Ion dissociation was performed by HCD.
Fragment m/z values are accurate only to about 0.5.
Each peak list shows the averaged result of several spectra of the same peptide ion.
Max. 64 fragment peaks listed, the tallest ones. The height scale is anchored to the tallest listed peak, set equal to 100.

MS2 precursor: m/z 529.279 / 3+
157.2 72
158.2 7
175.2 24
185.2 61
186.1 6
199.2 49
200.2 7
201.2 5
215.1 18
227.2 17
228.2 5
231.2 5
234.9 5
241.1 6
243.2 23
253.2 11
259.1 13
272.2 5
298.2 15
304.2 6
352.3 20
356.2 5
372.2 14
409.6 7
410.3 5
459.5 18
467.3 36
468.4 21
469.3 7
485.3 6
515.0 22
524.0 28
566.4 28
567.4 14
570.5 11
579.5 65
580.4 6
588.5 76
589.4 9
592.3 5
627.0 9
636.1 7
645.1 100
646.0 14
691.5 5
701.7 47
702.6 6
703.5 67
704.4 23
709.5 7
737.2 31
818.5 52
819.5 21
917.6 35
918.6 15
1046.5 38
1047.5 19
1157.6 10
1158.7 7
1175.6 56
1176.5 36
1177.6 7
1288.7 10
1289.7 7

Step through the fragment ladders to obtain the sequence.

The precursor sits at m/z 529.279 with charge 3+, so the neutral mass is 1584.815 Da.

y-ion ladder, read starting at the C-terminus, from H2O plus a proton (19.018):
y1 175.2: +156.2 = R
y2 304.2: +129.0 = E
y3 467.3: +163.1 = Y
y4 566.4: +99.1 = V
y5 703.5: +137.1 = H
y6 818.5: +115.0 = D
y7 917.6: +99.1 = V
y8 1046.5: +128.9 = E
y9 1175.6: +129.1 = E
y10 1288.7: +113.1 = L/I
From the end of the y ladder to the whole peptide (MH+): 297.1 = residues left unassigned

b-ion ladder, read starting at the N-terminus, from a single proton (1.007):
b2 185.2: +184.2 = tentatively A + L/I, or P + S, order unknown
b3 298.2: +113.0 = L/I

These singly charged ions give only part of the sequence: <184.2>LLEEVDHVYER. Any L could be I.

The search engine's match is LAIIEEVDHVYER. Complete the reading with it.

184.2 = LA (calculated 184.121)
Its calculated mass is 1584.815 Da, and the precursor gives 1584.815.

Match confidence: 0.99
Ion assignments:
mz,ion
157.2,a2 or y1-18
175.2,y1
185.2,b2
298.2,b3
304.2,y2
352.3,y5(2+)
409.6,y6(2+)
459.5,y7(2+)
467.3,y3
515.0,y8-18(2+)
524.0,y8(2+)
566.4,y4
567.4,y4+i
579.5,y9-18(2+)
588.5,y9(2+)
636.1,y10-18(2+)
645.1,y10(2+)
701.7,y11(2+)
703.5,y5
704.4,y5+i
737.2,y12(2+)
818.5,y6
819.5,y6+i
917.6,y7
918.6,y7+i
1046.5,y8
1047.5,y8+i
1175.6,y9
1176.5,y9+i
1288.7,y10
1289.7,y10+i